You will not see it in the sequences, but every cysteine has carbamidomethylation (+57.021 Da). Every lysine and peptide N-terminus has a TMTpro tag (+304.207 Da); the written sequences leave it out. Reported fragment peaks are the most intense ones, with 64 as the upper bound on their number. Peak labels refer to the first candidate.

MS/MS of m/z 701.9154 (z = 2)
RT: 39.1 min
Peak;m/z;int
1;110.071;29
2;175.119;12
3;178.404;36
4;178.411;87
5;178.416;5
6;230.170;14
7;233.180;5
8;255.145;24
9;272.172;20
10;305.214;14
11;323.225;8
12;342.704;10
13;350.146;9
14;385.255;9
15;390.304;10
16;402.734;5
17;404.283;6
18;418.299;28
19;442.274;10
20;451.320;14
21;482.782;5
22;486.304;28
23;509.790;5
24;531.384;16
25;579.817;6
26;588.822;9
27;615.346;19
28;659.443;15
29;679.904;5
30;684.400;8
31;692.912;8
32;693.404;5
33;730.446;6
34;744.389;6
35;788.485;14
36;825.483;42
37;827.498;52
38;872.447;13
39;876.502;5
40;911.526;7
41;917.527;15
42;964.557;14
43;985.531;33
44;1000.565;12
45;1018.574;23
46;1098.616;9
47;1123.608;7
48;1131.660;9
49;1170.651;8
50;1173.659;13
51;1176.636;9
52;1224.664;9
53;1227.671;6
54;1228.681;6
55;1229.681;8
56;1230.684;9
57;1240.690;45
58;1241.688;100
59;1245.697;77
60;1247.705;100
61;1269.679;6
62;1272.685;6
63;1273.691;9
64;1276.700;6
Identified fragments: 175.119 = y1 +R, 272.172 = y2 +P, 385.255 = y3 +L, 486.304 = y4 +T, 615.346 = y5 +E, 744.389 = y6 +E, 872.447 = y7 +Q, 985.531 = y8 +L, 418.299 = b1 +L, 531.384 = b2 +L, 659.443 = b3 +Q, 788.485 = b4 +E, 917.527 = b5 +E, 1018.574 = b6 +T, 1131.660 = b7 +L, 255.145 = y2-NH3, 1000.565 = b6-H2O, 390.304 = a1, 692.912 = precursor-H2O²⁺, 693.404 = precursor-NH3²⁺, 305.214 = tag ion
Shortlist:
  LLQEETLPR (confident, 99%)
Error: +0.7 ppm
Matched intensity: 28%
Bond coverage: 8 of 8
From protein: LIM domain-containing protein 1 (LIMD1, Q9UGP4)
Location: 64-72
Protein's organism: Homo sapiens
Specificity: one end was not made by the enzyme
Order not fixed by the main ion series: none

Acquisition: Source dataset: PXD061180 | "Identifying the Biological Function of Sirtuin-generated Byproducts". Taxon: Homo sapiens. Enzyme: trypsin. Instrument = Orbitrap Fusion Lumos; fragmentation = HCD.